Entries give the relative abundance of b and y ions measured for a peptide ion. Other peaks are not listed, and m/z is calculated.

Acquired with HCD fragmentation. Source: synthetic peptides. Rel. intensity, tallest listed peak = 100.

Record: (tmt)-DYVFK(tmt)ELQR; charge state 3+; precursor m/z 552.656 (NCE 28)
175.119 69 y1
303.178 4 y2
345.197 30 b1
416.262 35 y3
508.260 18 b2
525.319 11 y6 2+
545.304 6 y4
556.331 42 b5 2+
574.853 10 y7 2+
607.329 24 b3
620.853 100 b6 2+
656.385 38 y8 2+
677.395 45 b7 2+
741.424 52 b8 2+

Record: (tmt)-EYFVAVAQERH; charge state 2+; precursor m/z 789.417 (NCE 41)
156.077 60 y1
312.178 19 y2
359.213 100 b1
441.220 6 y3
522.276 56 b2
569.279 3 y4
640.316 4 y5
669.345 73 b3
711.883 3 b10 2+
739.385 5 y6
768.413 55 b4
810.422 9 y7
839.450 66 b5
909.490 8 y8
938.518 21 b6
1009.556 6 b7
1056.558 3 y9
1219.622 7 y10
1266.657 5 b9

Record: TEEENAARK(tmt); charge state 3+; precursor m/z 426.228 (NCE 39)
231.098 20 b2
266.692 2 y2 2+
302.211 4 y3 2+
337.729 8 y4 2+
376.276 20 y1
394.751 25 y5 2+
459.272 33 y6 2+
523.793 100 y7 2+
588.315 33 y8 2+

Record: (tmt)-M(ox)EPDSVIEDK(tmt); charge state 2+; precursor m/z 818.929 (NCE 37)
376.276 100 y1
377.206 11 b1
491.303 27 y2
506.248 12 b2
566.308 1 y8 2+
620.345 30 y3
718.328 7 b4
733.429 30 y4
805.360 3 b5
832.498 10 y5
904.428 3 b6
919.530 38 y6
1017.512 3 b7
1034.557 5 y7
1131.609 44 y8
1146.555 1 b8
1260.652 9 y9

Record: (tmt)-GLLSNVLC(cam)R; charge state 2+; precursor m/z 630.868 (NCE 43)
175.119 60 y1
287.192 36 b1
335.150 15 y2
400.276 51 b2
448.234 10 y3
513.360 33 b3
547.302 8 y4
600.392 35 b4
661.345 5 y5
714.435 100 b5
748.377 14 y6
813.503 34 b6
861.461 12 y7
926.587 6 b7
974.545 3 y8

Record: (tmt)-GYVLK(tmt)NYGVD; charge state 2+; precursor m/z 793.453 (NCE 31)
287.192 15 b1
450.255 24 b2
453.198 2 y4
510.336 30 b5 2+
549.323 26 b3
567.358 43 b6 2+
648.889 51 b7 2+
662.407 18 b4
677.400 79 b8 2+
726.934 100 b9 2+
924.499 15 y6
1037.583 12 y7
1136.651 6 y8

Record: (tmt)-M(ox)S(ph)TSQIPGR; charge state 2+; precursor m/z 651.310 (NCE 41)
175.119 59 y1
232.140 6 y2
329.193 89 y3
377.206 6 b1
442.277 14 y4
570.336 100 y5
657.368 22 y6
758.416 17 y7